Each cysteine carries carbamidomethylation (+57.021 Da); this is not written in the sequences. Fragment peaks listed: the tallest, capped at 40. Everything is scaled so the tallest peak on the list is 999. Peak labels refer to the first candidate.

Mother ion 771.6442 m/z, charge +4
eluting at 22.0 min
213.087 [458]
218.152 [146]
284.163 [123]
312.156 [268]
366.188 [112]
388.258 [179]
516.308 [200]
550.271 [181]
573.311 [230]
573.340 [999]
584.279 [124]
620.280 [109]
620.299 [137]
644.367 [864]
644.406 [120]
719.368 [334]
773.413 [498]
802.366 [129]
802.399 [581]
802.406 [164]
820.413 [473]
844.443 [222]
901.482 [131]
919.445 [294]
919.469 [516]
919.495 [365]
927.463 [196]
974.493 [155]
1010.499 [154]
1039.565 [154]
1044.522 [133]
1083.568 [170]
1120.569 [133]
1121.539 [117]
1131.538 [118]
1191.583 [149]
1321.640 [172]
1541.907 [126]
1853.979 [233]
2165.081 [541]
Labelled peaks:
- y2 +AK, 218.15
- y4 +GL, 388.26
- y6 +GA, 516.31
- y7 +G, 573.34
- y8 +A, 644.37
- y9 +E, 773.41
- y10 +A, 844.44
- y12 +AE, 1044.52
- y13 +F, 1191.58
- y19 2+, 927.46
- y22 +PDV, 2165.08
- b6, 620.28
- b7 +V, 719.37
- b8 +T, 820.41
- b9 +V, 919.47
- b11 +PD, 1131.54
- b21 2+, 1120.57
- b8-H2O, 802.40
- internal PD, 213.09
- internal VPD, 312.16
Top hit: KSTESSVTVPDVPSIHDLFAEAEAGGAGLAK
ID confidence: 99%
Next best: n/a
Modifications: none; Elemental formula: C134H215N35O48; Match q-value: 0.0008; Precursor neutral mass: 3082.548 Da

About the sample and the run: This one is from Penaeus vannamei. Conditions of this sample: material: hemolymph. Protease for the digest: trypsin. Instrument = TripleTOF 5600.